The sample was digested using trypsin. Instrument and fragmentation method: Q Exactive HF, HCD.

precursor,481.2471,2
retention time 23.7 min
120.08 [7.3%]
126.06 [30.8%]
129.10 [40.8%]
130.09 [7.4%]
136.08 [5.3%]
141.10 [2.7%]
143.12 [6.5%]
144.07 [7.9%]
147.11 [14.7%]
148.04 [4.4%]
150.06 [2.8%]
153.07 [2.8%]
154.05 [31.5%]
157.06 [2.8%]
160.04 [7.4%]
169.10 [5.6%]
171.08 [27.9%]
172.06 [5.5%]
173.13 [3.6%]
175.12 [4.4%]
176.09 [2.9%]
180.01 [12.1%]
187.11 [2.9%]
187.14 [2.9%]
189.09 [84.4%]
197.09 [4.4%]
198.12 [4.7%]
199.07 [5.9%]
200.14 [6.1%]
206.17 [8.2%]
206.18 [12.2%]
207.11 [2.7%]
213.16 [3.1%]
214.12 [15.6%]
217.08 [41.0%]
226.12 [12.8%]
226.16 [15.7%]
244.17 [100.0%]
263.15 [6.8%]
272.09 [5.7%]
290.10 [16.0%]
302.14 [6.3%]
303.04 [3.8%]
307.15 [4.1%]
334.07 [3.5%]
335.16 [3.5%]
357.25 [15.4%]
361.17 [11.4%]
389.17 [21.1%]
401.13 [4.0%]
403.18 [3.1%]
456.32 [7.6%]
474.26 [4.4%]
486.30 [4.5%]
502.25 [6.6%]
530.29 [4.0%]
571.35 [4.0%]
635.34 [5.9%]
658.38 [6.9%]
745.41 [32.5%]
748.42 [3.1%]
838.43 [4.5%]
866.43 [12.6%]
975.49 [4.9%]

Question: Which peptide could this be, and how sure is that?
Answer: SESSDVLPK, probability 0.99

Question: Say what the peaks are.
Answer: y1-H2O (129.10), y1-NH3 (130.09), y1 (147.11), a2 (189.09), b2-H2O (199.07), int. VL (213.16), b2 (217.08), y2-H2O (226.16), y2 (244.17), int. SSD-H2O (272.09), int. SSD (290.10), int. SDV (302.14), y3 (357.25), int. SSDV (389.17), y4 (456.32), y5 (571.35), y6 (658.38), y7 (745.41)

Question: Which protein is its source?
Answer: Keratin, type II cytoskeletal 8 (KRT8, P05787), residues 475 to 483.